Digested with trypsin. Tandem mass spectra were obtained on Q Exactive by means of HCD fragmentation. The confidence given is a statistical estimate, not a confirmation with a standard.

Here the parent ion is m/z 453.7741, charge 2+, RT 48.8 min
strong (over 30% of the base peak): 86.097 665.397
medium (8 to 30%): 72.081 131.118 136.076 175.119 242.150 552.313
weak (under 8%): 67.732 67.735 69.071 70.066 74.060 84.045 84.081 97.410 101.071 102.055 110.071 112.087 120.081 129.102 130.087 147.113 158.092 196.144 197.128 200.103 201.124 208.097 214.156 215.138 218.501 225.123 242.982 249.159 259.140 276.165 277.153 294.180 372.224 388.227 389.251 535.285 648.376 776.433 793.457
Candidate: IQLYLTR
Estimated probability: 0.70
Could also be: IQLYITR - 0.25
The I/L forms fit the peaks equally well.
What each peak is for the first candidate: 175.12: y1 | 276.17: y2 | 389.25: y3 | 552.31: y4 | 665.40: y5 | 793.46: y6 | 242.15: b2 | 158.09: y1-NH3 | 259.14: y2-NH3 | 372.22: y3-NH3 | 535.29: y4-NH3 | 648.38: y5-NH3 | 776.43: y6-NH3 | 388.23: y6-H2O²⁺ | 225.12: b2-NH3 | 214.16: a2 | 197.13: int. LT-H2O | 215.14: int. LT | 249.16: int. LY-CO | 277.15: int. LY | 74.06: immonium T | 84.05: immonium Q-NH3 | 86.10: immonium L/I | 101.07: immonium Q | 112.09: immonium R-NH3 | 136.08: immonium Y